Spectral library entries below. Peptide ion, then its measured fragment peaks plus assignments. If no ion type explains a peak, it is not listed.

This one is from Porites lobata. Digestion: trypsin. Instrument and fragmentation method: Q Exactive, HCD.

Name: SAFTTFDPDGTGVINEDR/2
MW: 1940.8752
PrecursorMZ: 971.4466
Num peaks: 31
159.0763 51 b2+
175.1189 118 y1+
185.0921 67 TT-H2O internal
203.1025 72 TT internal
221.1284 60 FT-CO internal
231.1126 64 FT-H2O internal
249.1232 112 FT internal
288.1341 45 b3-H2O+
290.1456 83 y2+
306.1445 150 b3+
364.1501 60 TFD internal
389.1818 100 b4-H2O+
407.1922 96 b4+
419.1884 37 y3+
465.1976 90 TTFD internal
490.2295 153 b5-H2O+
533.2313 139 y4+
586.7803 74 y11++
637.2974 40 b6-H2O+
646.3155 113 y5+
752.3234 35 b7-H2O+
802.4051 104 y7+
960.4738 300 y9+
1075.5050 51 y10+
1154.5458 46 y11-H2O+
1155.5399 47 y11-H2O+ M+1
1172.5538 999 y11+
1287.5835 239 y12+
1434.6493 152 y13+
1535.6962 88 y14+
1636.7467 36 y15+
Chance of being right: 0.99

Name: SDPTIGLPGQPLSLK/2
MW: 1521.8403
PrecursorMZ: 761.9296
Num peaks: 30
129.1024 49 y1-H2O+
130.0864 42 y1-NH3+
147.1127 69 y1+
171.1129 146 IG internal
181.0971 286 PT-H2O internal
199.1077 213 PT internal
283.1399 68 PGQ internal
284.1960 71 IGL internal
294.1812 134 PTI-H2O internal
312.1913 42 PTI internal
347.2288 66 y3+
369.2132 99 PTIG internal
383.1562 308 b4-H2O+
401.1668 100 b4+
482.2970 65 PTIGL internal
496.2415 136 b5-H2O+
514.2499 41 b5+
553.2588 42 b6-H2O+
557.3658 299 y5+
571.2714 111 b6+
580.3047 38 PGQPLS internal
660.8986 91 y13++
666.3464 87 b7-H2O+
684.3571 121 b7+
742.4440 42 y7+
839.4982 999 y8+
952.5786 55 y9+
1009.6042 479 y10+
1122.6887 87 y11+
1223.7255 39 y12+
Chance of being right: 0.99

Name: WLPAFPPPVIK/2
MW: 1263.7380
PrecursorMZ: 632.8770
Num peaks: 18
120.0810 893 imm. F
129.1024 203 y1-H2O+
130.0865 109 y1-NH3+
141.1022 277 PA-CO internal
147.1127 240 y1+
159.0917 268 imm. W
169.0971 940 PA internal
272.1756 570 a2+
300.1717 141 b2+
316.1655 345 PAF internal
325.7153 100 y6++
399.2493 98 y7++
483.2945 359 y9++
553.3708 192 y5+
650.4235 999 y6+
797.4916 334 y7+
868.5265 95 y8+
965.5819 324 y9+
Chance of being right: 0.99

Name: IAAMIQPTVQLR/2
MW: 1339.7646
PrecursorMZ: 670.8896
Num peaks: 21
101.0714 64 imm. Q
104.0532 71 imm. M
157.1335 110 a2+
175.1189 76 y1+
185.1284 329 b2+
203.0847 113 AM internal
242.1497 142 IQ internal
256.1653 612 b3+
274.1217 178 AAM internal
316.1685 81 AMI internal
359.2108 154 a4+
387.2058 307 b4+
412.2420 55 y7-H2O++
416.2607 60 y3+
500.2888 57 b5+
713.4298 999 y6+
824.4656 110 y7-NH3+
841.4890 551 y7+
954.5724 319 y8+
1085.6132 85 y9+
1156.6508 83 y10+
Chance of being right: 0.99

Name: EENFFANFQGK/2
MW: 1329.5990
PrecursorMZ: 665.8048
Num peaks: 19
101.0714 177 imm. Q
102.0554 373 a1+
120.0810 914 imm. F
129.1024 226 y1-H2O+
130.0864 172 y1-NH3+
147.1128 286 y1+
186.0872 221 AN internal
204.1342 450 y2+
231.0974 338 a2+
241.0818 506 b2-H2O+
259.0923 234 b2+
332.1925 218 y3+
333.1554 256 FAN internal
355.1246 999 b3-H2O+
373.1342 185 b3+
479.2610 291 y4+
502.1931 222 b4-H2O+
593.3043 335 y5+
811.4092 684 y7+
Chance of being right: 0.99